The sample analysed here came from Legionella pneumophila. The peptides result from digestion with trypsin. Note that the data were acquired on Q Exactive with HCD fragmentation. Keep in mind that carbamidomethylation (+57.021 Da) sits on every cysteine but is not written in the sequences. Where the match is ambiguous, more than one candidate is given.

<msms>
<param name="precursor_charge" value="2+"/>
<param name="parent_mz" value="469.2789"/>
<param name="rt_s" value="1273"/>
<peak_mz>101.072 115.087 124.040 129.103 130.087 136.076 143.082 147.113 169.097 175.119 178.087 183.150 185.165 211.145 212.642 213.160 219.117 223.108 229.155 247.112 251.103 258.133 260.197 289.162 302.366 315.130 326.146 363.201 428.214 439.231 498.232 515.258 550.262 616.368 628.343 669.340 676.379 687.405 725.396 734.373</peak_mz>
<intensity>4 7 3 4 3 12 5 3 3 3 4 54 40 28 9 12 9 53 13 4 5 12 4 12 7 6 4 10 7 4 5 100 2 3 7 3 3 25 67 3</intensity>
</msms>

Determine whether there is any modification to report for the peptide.
The answer is no.

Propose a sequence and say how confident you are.
VLPLPENR (confident, 99%)

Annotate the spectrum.
175.119 = y1, 183.150 = internal LP-CO, 185.165 = a2, 211.145 = internal LP, 213.160 = b2, 258.133 = y4++, 289.162 = y2, 363.201 = y6++, 498.232 = y4-NH3, 515.258 = y4, 628.343 = y5, 725.396 = y6

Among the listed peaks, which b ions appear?
b2.

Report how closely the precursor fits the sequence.
Calculated m/z 469.2769 implies an error of +4.2 ppm.

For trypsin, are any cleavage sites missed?
None.

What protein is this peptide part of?
Type IV pilus secretin PilQ (I8Y58_000459, A0AAN5KP38), residues 30 to 37 (shared; other genes: 4).